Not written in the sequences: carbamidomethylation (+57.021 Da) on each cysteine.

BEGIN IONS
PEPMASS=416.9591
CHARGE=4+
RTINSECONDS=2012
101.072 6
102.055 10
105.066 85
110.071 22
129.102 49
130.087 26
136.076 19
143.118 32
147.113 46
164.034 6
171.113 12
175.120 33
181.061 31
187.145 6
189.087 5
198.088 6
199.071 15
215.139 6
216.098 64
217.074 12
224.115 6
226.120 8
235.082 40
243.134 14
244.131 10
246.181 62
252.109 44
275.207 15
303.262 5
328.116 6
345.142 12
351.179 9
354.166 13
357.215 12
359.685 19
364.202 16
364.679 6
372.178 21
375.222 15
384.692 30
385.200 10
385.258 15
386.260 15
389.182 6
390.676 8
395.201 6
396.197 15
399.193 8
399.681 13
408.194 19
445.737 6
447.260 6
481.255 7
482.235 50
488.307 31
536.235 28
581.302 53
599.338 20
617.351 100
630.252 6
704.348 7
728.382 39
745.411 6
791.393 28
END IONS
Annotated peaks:
- y1 +K, 147.113
- y2 +K, 275.207
- y4 +GD, 447.260
- y6 +EQ, 704.348
- y7 +S, 791.393
- y7++, 396.197
- y8++ +V, 445.737
- y9++ +A, 481.255
- b2 +DK, 244.131
- b4 +YE, 536.235
- y1-H2O, 129.102
- y1-NH3, 130.087
- b2-H2O, 226.120
- b3-H2O, 389.182
- Imm-Q, 101.072
- Imm-E, 102.055
- Imm-Y, 136.076
Best candidate: DKYEPAAVSEQGDKK (prob. 99%)
Chemical formula: C71H113N19O27; Monoisotopic mass: 1663.8053 Da; Bonds covered: 9 of 14; From protein: Sodium/potassium-transporting ATPase subunit alpha-1 (ATP1A1, P05023); Protein positions: 8-22; Taxon: Homo sapiens; Measured neutral mass: 1663.807 Da

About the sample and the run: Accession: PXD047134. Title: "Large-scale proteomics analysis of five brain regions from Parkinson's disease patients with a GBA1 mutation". organism=Homo sapiens. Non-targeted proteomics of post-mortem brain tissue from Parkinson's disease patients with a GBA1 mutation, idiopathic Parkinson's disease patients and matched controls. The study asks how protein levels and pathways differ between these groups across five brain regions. Sample conditions: material: brain tissue; clinical group: control. The proteins had been digested by trypsin. Recorded with HCD fragmentation (instrument: Q Exactive HF).